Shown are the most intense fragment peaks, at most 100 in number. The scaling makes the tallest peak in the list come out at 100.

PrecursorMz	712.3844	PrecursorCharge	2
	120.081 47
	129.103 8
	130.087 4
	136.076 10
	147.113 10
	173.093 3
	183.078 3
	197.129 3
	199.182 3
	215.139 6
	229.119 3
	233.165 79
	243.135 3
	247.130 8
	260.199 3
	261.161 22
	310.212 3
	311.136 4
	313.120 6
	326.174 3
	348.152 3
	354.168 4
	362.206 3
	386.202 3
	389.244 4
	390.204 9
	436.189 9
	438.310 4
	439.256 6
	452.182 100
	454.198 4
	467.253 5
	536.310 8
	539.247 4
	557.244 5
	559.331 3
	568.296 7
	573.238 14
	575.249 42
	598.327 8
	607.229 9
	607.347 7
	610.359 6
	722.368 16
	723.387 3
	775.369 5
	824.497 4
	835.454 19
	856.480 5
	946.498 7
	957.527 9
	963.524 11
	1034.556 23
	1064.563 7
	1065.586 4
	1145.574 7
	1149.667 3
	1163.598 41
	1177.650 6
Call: FIEAQLDAFELK
ID confidence: good, 90%
Alternatives: none
Modifications: none; Explained intensity: 50%; Organism: Aspergillus oryzae
Peaks accounted for: a2+ (233.165), F immonium (120.081), y10+ (1163.598), y9+ (1034.556), b2+ (261.161), y7+ (835.454), y6+ (722.368), y8+ (963.524), y1+ (147.113), b3+ (390.204), y4+ (536.310), y1-H2O+ (129.103), y8-NH3+ (946.498), y5+ (607.347), IE-CO internal (215.139), y3+ (389.244), y1-NH3+ (130.087), LD internal (229.119), IE internal (243.135), y2+ (260.199), a3+ (362.206)

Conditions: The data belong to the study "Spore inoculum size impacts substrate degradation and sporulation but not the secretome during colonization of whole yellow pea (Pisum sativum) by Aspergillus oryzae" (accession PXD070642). Species in the dataset: Lathyrus oleraceus and Aspergillus oryzae RIB40. Sample details: material: aqueous extract of colonized pea; time: 7 days; medium: whole yellow pea (solid-state fermentation). Protein digestion was performed with trypsin. Acquired on Orbitrap Exploris 480.